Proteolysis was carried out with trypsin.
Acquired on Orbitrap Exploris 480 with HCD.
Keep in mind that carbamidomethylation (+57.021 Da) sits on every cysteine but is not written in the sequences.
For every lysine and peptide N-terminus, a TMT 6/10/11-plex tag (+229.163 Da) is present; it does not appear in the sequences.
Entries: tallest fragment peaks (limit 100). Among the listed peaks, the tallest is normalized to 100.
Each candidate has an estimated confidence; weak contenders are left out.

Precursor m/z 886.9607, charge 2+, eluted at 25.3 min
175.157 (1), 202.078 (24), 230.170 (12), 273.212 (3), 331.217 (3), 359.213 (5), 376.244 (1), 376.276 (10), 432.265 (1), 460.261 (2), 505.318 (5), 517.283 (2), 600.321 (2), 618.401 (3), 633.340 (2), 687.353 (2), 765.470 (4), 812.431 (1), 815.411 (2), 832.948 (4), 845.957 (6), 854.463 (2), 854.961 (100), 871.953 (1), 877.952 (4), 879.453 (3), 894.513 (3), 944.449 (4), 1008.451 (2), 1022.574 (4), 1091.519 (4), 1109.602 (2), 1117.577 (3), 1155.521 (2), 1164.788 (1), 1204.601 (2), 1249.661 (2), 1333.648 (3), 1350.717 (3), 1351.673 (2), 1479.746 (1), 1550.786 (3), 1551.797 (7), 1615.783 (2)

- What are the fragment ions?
  376.28 y_1 | 505.32 y_2 | 618.40 y_3 | 765.47 y_4 | 894.51 y_5 | 1022.57 y_6 | 1109.60 y_7 | 359.21 b_1 | 460.26 b_2 | 517.28 b_3 | 1008.45 b_7 | 1155.52 b_8 | 1249.66 y_9-CH4SO | 1350.72 y_10-CH4SO | 600.32 b_4-CH4SO | 687.35 b_5-CH4SO | 815.41 b_6-CH4SO | 944.45 b_7-CH4SO | 1091.52 b_8-CH4SO | 1204.60 b_9-CH4SO | 1333.65 b_10-CH4SO | 331.22 a_1 | 432.27 a_2 | 854.96 precursor-CH4SO^2 | 877.95 precursor-H2O^2 | 230.17 cleaved tag

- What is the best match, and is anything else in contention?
  ETGM[Oxidation]SQEFIEK
How sure: confident

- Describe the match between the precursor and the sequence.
  Error in ppm: 0.0 (calculated m/z 886.9607).

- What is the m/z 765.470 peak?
  m/z 765.470 is assigned as y_4, that is, the last 4 residues (FIEK), charge 1+.